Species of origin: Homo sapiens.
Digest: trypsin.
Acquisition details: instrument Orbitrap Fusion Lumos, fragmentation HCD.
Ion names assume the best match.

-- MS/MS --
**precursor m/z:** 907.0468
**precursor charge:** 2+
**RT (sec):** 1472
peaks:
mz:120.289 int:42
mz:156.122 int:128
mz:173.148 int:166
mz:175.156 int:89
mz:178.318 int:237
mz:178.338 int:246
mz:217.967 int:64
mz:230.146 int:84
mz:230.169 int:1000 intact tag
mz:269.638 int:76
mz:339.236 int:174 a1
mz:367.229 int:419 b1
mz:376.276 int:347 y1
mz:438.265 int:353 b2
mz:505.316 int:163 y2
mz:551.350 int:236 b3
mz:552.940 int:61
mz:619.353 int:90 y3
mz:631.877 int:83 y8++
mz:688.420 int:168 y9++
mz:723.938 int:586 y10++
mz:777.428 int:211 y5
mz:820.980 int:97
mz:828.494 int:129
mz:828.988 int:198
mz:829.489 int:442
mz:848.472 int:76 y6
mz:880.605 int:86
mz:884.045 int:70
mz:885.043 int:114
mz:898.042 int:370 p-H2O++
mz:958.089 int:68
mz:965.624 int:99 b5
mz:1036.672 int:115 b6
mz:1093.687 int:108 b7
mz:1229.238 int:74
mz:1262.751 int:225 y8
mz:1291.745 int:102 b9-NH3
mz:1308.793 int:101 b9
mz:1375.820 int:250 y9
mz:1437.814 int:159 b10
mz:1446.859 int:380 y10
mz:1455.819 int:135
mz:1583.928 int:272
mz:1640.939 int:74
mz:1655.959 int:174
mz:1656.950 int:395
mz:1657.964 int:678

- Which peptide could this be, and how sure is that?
  - (+229.16)-HALK(+229.16)GAGTNEK(+229.16) (99%)

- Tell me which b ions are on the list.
  b1, b2, b3, b5, b6, b7, b9 and b10.

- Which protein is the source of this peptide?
  Annexin A5 (ANXA5, P08758), residues 98 to 108.

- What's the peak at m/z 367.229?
  At m/z 367.229 the ion is b1, which denotes the first residue (H), charge 1+.

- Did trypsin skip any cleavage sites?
  1, C-terminal to K4.